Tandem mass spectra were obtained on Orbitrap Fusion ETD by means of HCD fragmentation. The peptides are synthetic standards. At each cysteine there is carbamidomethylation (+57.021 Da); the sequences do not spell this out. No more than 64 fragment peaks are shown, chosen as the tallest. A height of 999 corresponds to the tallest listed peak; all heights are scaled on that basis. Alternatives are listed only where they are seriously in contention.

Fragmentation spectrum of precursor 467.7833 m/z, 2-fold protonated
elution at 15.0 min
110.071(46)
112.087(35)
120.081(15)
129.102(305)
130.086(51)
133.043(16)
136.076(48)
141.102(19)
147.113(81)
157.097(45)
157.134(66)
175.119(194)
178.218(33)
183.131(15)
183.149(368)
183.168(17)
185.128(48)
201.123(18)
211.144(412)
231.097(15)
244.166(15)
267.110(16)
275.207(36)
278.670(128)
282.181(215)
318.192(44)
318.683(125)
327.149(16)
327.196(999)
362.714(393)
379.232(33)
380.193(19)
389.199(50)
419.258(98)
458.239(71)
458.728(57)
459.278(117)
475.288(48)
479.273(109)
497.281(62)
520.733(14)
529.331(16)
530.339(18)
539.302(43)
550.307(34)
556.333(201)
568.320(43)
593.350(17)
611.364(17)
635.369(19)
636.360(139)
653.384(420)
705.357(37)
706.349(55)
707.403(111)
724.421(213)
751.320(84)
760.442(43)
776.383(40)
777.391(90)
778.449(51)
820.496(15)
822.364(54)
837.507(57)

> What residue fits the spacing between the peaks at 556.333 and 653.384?
The spacing comes out at 97.051. That corresponds to proline (P), residue mass 97.053.

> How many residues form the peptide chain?
The peptide is 9 residues long.

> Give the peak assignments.
175.119 = y1 +R | 459.278 = y4 +GAR | 556.333 = y5 +P | 278.670 = y5^2 | 653.384 = y6 +P | 327.196 = y6^2 | 724.421 = y7 +A | 362.714 = y7^2 | 837.507 = y8 +L | 419.258 = y8^2 | 211.144 = b2 +PL | 282.181 = b3 +A | 379.232 = b4 +P | 760.442 = b8 | 539.302 = y5-NH3 | 636.360 = y6-NH3 | 318.683 = y6-NH3^2 | 183.149 = a2 | 157.134 = internal LA-CO | 185.128 = internal LA | 479.273 = internal PPGAR | 112.087 = Imm-R-NH3

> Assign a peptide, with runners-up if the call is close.
  PLAPPGARR, 99%

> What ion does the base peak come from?
m/z 327.196, ion y6^2, the last 6 residues (PPGARR), charge 2+.